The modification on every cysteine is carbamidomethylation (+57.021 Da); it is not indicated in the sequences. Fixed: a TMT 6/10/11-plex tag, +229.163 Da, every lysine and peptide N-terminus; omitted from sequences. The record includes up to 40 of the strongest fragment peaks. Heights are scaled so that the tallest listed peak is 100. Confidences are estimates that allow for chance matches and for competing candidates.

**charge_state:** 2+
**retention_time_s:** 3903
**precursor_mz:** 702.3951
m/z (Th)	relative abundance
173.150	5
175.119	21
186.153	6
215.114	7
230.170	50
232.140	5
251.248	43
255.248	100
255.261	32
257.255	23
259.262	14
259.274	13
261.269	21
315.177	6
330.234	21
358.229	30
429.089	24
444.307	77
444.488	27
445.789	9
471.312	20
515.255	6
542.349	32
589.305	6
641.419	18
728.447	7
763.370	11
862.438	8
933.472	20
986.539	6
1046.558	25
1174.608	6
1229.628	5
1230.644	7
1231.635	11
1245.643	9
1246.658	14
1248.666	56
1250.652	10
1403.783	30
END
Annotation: 175.119: y1 +R, 232.140: y2 +G, 589.305: y6, 763.370: y8 +SS, 862.438: y9 +V, 933.472: y10 +A, 1046.558: y11 +L, 358.229: b1 +Q, 471.312: b2 +L, 542.349: b3 +A, 641.419: b4 +V, 728.447: b5 +S, 986.539: b8 +SGN, 215.114: y2-NH3, 515.255: y5-NH3, 330.234: a1, 1403.783: precursor, 230.170: cleaved tag
Top hit: QLAVSSGNSVGR, probability 99%
Error: +1.8 ppm
Backbone bonds with an ion: 9 of 11
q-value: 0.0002
Protein match: Delta-1-pyrroline-5-carboxylate synthase (A0A3Q2GMN9)
Precursor neutral mass: 1402.776 Da

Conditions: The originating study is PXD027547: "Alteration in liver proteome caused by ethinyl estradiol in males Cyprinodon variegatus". Sample: Cyprinodon variegatus. The sample: run type: fraction series; material: liver; sex: male; TMT mix: 5 ethinyl estradiol 100 ng/L pools and 5 solvent control (DMSO) pools; time: 7 days exposure. The protease here was trypsin. Acquisition was done on LTQ Orbitrap Elite.